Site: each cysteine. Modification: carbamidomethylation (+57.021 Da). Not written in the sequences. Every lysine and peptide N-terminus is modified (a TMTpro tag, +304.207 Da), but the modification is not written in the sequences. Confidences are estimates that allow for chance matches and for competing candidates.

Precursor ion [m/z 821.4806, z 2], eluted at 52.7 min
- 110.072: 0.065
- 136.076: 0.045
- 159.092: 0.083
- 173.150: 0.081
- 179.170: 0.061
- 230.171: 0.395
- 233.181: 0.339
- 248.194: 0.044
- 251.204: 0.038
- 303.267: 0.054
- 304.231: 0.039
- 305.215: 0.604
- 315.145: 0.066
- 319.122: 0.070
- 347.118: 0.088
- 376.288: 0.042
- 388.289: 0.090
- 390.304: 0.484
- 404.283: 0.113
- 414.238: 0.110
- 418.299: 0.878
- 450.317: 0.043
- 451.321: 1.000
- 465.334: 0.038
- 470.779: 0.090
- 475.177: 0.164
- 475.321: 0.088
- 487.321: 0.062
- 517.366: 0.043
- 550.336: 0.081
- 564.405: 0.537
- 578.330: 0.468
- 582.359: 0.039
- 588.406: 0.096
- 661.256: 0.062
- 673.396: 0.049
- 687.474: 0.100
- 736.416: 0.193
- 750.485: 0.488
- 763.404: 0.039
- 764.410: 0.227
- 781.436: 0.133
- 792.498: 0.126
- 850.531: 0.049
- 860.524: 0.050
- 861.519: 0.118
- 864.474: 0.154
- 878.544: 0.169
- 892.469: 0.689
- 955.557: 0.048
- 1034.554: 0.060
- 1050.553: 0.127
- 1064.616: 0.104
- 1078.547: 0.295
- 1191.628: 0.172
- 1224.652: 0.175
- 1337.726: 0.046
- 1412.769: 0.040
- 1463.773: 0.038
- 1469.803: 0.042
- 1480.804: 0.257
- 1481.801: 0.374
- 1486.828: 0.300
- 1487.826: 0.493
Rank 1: ICWQWLK (prob. 99%)
Modifications: only the fixed ones
Error: +6.6 ppm
Share of listed intensity explained: 64%
Bonds covered: 6 of 6
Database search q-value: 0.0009
Protein match: 2'-5'-oligoadenylate synthase 2 (OAS2, P29728)
Protein positions: 306-312
Protein's organism: Homo sapiens
Neutral mass: 1640.947 Da
Interpreted peaks:
451.321  y(1)
564.405  y(2)
750.485  y(3)
878.544  y(4)
1064.616  y(5)
1224.652  y(6)
418.299  b(1)
578.330  b(2)
764.410  b(3)
892.469  b(4)
1078.547  b(5)
1191.628  b(6)
861.519  y(4)-NH3
390.304  a(1)
550.336  a(2)
736.416  a(3)
864.474  a(4)
1050.553  a(5)
315.145  int WQ
319.122  int CW-CO
347.118  int CW
475.177  int CWQ
661.256  int CWQW
159.092  imm W
305.215  cleaved tag

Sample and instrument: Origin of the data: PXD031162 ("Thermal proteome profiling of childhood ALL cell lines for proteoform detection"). The sample was taken from Homo sapiens. Conditions of this sample: material: cells; health: childhood B cell precursor acute lymphoblastic leukemia; extract: soluble protein after heat treatment; fraction: 56. Protease for the digest: trypsin. For these measurements the instrument was Q Exactive HF and fragmentation was done by HCD.